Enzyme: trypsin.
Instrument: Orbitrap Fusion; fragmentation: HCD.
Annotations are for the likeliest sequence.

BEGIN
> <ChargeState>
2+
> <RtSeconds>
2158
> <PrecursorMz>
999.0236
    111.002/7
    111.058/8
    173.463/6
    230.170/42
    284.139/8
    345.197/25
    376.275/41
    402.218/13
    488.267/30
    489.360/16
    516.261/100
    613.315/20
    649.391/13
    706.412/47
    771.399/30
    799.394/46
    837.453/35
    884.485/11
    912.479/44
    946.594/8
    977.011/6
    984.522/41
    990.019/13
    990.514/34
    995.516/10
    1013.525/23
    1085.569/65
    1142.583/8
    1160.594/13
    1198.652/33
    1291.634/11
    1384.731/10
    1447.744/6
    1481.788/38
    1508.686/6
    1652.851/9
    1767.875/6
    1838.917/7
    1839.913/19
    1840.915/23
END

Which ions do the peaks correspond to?
230.170 tag ion, 284.139 int(PW), 345.197 b1, 376.275 y1, 402.218 b2, 488.267 a3, 489.360 y2, 516.261 b3, 613.315 b4, 649.391 y3, 706.412 y4, 771.399 a5, 799.394 b5, 837.453 y5, 884.485 a6, 912.479 b6, 984.522 y6, 990.019 p-H2O++, 990.514 p-NH3++, 995.516 b7-H2O, 1013.525 b7, 1085.569 y7, 1142.583 b8-H2O, 1160.594 b8, 1198.652 y8, 1291.634 b9, 1384.731 y9, 1481.788 y10, 1508.686 b11, 1652.851 y12

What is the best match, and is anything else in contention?
(tmt)-DGNPWLTFMGC(cam)LK(tmt) - firm, 99%

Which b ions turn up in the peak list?
b1, b2, b3, b4, b5, b6, b7, b8, b9 and b11.

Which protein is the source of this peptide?
Prostate and testis expressed protein 1 (PATE1, Q8WXA2), residues 84 to 96.

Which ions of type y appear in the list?
y1, y2, y3, y4, y5, y6, y7, y8, y9, y10 and y12.

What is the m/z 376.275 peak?
The identity of the m/z 376.275 peak is y1: the last residue (K), charge 1+.